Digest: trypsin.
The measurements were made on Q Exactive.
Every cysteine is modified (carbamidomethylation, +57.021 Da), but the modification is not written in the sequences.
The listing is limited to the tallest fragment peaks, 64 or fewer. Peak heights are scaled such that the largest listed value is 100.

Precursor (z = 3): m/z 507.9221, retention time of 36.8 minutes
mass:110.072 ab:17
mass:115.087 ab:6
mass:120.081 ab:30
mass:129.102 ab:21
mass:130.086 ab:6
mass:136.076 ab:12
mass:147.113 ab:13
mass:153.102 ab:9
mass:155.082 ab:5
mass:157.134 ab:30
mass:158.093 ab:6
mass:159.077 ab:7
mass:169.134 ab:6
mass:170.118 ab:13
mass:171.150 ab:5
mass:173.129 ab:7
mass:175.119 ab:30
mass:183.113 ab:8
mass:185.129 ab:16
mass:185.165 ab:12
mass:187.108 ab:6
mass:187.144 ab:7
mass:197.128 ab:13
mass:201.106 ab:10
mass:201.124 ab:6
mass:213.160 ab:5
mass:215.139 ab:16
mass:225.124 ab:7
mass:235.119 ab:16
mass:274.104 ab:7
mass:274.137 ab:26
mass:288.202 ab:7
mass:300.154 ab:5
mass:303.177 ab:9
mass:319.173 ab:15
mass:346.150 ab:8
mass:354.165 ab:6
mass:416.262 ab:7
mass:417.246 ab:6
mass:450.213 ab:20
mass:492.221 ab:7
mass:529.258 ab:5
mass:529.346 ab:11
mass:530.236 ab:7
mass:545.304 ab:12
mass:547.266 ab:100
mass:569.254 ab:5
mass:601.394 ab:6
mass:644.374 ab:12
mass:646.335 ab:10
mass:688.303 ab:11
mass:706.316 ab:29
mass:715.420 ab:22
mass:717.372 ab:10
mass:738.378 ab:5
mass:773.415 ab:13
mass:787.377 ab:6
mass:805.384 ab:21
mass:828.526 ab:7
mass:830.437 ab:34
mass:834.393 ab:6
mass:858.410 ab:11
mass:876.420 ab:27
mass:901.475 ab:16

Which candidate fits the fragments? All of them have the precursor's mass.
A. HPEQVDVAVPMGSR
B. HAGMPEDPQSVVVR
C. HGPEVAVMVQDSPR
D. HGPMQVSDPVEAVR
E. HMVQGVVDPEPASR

The peptide is HPEQVDVAVPMGSR (A).

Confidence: very high, 99%
Ions assigned: y1 175.119 | y3 319.173 | y4 450.213 | y5 547.266 | y5^2+ 274.137 | y6 646.335 | y7 717.372 | b2 235.119 | b4 492.221 | b6 706.316 | b7 805.384 | b8 876.420 | y1-NH3 158.093 | y5-H2O 529.258 | y5-NH3 530.236 | b3-H2O 346.150 | b6-H2O 688.303 | b7-H2O 787.377 | b8-H2O 858.410 | int VP-CO 169.134 | int VP 197.128 | int PEQVD 569.254 | Imm-H 110.072